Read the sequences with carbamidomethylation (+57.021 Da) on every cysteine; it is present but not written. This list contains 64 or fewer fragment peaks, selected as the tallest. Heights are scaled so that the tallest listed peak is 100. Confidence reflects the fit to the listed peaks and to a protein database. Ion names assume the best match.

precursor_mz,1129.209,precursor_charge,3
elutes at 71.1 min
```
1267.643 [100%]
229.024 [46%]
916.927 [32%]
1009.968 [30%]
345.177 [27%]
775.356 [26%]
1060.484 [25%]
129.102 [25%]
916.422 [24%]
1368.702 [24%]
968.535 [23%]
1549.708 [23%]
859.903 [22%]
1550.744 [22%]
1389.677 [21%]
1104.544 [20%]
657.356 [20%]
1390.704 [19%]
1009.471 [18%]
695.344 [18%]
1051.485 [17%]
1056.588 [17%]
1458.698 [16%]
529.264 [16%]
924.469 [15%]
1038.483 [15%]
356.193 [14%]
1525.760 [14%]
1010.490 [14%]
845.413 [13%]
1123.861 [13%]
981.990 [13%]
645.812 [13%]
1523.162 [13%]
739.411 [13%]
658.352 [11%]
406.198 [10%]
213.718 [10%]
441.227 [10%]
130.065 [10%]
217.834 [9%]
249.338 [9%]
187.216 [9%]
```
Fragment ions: 345.18 y4, 529.26 y6 +PS, 657.36 y7 +K, 968.54 y10 +PTI, 1267.64 y13 +PDS, 1368.70 y14 +T, 1104.54 b9, 645.81 b11 2+ +GE, 1389.68 b12 +V, 695.34 b12 2+, 1549.71 b13 +C, 775.36 b13 2+, 916.42 b16 2+ +PAN, 1009.47 b17 2+ +W, 1051.49 b18-NH3 2+, 916.93 b16 2+ M+1, 1009.97 b17 2+ M+1
Top hit: KAFQYVETHGEVCPANWTPDSPTIKPSPAAS, strong, 90%
Chemical formula: C151H225N39O48S
Calculated monoisotopic mass: 3384.6085 Da
Intensity explained: 53%
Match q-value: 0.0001
Protein match: Thioredoxin-dependent peroxide reductase, mitochondrial (PRDX3, P30048)
Protein positions: 217-247
Taxon: Homo sapiens
Residues whose order the peaks leave open: K1-H9, G10-E11, P14-N16, P19-S21, P22-I24, P26-S27, P28-S31

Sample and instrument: Sample organism: Homo sapiens. Experimental condition: material: frontal cortex; clinical group: Alzheimer's disease. Protein cleavage by Lys-N. Data were collected with HCD fragmentation on Orbitrap Eclipse.